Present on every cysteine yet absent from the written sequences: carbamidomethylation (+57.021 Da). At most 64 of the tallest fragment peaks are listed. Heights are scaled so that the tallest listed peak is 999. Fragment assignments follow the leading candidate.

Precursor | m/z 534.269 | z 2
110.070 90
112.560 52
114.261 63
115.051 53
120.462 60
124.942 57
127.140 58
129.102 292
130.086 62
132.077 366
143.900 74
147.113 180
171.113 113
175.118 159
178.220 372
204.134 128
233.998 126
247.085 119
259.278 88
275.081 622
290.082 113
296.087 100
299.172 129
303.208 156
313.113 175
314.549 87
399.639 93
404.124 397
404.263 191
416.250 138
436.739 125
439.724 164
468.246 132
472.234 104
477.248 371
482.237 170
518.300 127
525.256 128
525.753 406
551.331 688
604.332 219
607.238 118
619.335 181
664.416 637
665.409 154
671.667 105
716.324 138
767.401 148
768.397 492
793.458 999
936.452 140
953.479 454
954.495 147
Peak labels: y1 147.113; y3 404.263; y4 551.331; y5 664.416; y6 793.458; y7^2 477.248; b2 275.081; b3 404.124; y1-H2O 129.102; y1-NH3 130.086; y7-H2O^2 468.246; a2 247.085; parent-NH3^2 525.753; internal-CE 290.082
Plausible peptides:
  NCELFTRK 0.99
Intensity explained: 47%
Bonds covered: 6 of 7

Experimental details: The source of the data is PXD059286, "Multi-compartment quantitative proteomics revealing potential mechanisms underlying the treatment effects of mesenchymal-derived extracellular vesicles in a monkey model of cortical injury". The origin of the sample is Macaca mulatta. Protease used: trypsin. Precursors were fragmented using HCD; instrument: Orbitrap Fusion Lumos.